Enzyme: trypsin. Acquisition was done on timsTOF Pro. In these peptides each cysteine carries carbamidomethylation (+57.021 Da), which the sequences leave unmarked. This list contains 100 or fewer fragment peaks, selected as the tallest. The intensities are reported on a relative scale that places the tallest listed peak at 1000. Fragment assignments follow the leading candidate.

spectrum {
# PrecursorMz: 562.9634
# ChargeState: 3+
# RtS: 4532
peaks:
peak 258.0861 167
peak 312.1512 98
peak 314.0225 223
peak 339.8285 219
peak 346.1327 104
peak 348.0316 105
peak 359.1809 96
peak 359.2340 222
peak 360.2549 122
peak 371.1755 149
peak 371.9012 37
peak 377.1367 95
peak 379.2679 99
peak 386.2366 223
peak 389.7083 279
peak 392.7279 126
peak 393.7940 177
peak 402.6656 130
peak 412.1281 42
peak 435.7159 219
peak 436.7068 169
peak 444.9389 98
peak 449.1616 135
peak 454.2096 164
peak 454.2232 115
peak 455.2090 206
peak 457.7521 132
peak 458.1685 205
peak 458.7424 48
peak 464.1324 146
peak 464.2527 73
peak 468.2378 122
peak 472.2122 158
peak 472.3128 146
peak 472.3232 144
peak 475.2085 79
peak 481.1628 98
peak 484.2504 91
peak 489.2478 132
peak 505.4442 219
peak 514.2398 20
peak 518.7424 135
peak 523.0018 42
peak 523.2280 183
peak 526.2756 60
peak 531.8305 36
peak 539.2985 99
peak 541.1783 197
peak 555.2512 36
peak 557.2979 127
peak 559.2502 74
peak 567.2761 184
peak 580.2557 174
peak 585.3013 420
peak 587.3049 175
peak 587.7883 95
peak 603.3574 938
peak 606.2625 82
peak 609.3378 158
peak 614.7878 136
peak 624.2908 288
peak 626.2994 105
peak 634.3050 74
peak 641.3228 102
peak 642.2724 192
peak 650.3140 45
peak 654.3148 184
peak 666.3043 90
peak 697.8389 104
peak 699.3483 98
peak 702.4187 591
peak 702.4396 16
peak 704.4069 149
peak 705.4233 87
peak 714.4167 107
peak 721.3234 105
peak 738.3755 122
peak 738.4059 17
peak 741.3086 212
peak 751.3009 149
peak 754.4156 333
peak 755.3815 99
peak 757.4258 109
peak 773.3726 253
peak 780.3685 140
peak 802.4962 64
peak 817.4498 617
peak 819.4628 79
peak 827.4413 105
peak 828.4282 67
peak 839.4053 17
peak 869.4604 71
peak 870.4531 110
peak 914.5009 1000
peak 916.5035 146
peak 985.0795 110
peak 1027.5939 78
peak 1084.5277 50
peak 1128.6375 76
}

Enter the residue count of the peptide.
Number of residues: 15.

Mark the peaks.
* 359.2340 = y3 +LAR
* 472.3232 = y4 +L
* 603.3574 = y5 +M
* 702.4396 = y6 +V
* 817.4498 = y7 +D
* 914.5009 = y8 +P
* 457.7521 = y8++
* 1027.5939 = y9 +L
* 1128.6375 = y10 +T
* 559.2502 = b5
* 773.3726 = b7 +TL
* 870.4531 = b8 +P
* 1084.5277 = b10 +DV
* 755.3815 = b7-H2O
* 557.2979 = p-NH3+++
* 312.1512 = internal-PDV
* 585.3013 = internal-PCLTL

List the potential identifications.
TSPCLTLPDVMLLAR, 0.99

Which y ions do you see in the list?
y3, y4, y5, y6, y7, y8, y9 and y10.

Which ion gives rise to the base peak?
You are looking at y8 at m/z 914.5009, which corresponds to the last 8 residues (PDVMLLAR), charge 1+.

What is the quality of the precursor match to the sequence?
The m/z should be 562.9688 in theory, so the error is -9.5 ppm.